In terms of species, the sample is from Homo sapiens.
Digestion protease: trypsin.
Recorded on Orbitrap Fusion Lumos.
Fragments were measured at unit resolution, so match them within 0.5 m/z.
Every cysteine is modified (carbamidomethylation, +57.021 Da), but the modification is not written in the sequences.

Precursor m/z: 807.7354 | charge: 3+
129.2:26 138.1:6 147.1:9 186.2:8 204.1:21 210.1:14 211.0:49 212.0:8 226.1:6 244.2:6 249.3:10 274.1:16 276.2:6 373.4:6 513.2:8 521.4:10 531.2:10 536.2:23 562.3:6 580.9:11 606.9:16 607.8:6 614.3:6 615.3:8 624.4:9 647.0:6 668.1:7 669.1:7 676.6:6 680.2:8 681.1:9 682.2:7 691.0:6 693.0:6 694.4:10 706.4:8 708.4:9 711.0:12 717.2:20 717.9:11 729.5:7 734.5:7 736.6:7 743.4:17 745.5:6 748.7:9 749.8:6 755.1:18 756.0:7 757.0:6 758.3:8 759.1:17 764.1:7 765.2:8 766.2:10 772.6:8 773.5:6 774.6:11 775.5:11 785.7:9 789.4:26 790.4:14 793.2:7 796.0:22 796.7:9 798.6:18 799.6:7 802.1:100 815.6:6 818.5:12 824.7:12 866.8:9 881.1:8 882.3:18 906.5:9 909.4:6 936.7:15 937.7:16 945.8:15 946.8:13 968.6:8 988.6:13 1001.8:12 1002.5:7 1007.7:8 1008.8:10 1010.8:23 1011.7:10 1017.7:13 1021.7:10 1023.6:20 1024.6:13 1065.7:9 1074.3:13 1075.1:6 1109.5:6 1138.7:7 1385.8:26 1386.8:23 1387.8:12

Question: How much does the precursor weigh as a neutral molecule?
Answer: The m/z less the proton mass (1.00728), all multiplied by 3, is 2420.184 Da.

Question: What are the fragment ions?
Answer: 147.1: y1 +K, 936.7: y8, 1023.6: y9 +S, 580.9: y10(2+) +H, 624.4: y11(2+) +S, 668.1: y12(2+) +S, 717.9: y13(2+) +V, 882.3: y16(2+) +DVD, 1010.8: y18(2+) +EQ, 274.1: b3 +GTD, 531.2: b5 +KE, 743.4: b14(2+), 1017.7: b19(2+), 513.2: b5-18, 734.5: b14-18(2+), 824.7: y15(2+) or b15(2+), 1074.3: b20(2+) or y19(2+), 802.1: precursor-18(3+), 1024.6: y9 iso1

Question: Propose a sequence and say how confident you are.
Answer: GTDKEQDVDVSSHSYTINGLKK
Est. probability: 99%

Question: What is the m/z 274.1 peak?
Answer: Identity of m/z 274.1: b3 - the first 3 residues (GTD), charge 1+.

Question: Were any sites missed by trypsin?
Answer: Count: 2. Location: after K4 and K21.